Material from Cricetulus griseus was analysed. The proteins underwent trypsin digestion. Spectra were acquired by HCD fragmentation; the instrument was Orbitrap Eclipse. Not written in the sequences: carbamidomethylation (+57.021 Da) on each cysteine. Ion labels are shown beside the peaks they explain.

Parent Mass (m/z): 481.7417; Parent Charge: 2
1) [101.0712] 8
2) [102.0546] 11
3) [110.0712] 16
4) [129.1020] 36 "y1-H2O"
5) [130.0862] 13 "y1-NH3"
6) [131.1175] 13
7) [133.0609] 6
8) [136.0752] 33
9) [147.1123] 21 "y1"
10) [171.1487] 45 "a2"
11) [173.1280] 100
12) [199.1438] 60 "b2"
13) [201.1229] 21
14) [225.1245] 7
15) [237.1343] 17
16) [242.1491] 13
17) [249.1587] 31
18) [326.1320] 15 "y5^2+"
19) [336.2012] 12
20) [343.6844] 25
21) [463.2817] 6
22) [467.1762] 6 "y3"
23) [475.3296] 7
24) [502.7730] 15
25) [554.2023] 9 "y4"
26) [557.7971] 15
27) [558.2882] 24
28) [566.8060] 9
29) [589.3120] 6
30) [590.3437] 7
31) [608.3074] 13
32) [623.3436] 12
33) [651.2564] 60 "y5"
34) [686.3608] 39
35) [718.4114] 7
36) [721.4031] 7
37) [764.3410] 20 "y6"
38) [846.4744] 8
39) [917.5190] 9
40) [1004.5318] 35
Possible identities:
#1 VVIPSCCK, 99%
Modifications: only the fixed ones
Elemental formula: C40H71N11O12S2
Theoretical neutral mass: 961.4725 Da
Share of listed intensity explained: 35%
Backbone bonds with an ion: 5 of 7
Observed mass: 961.469 Da
Order taken from the database: none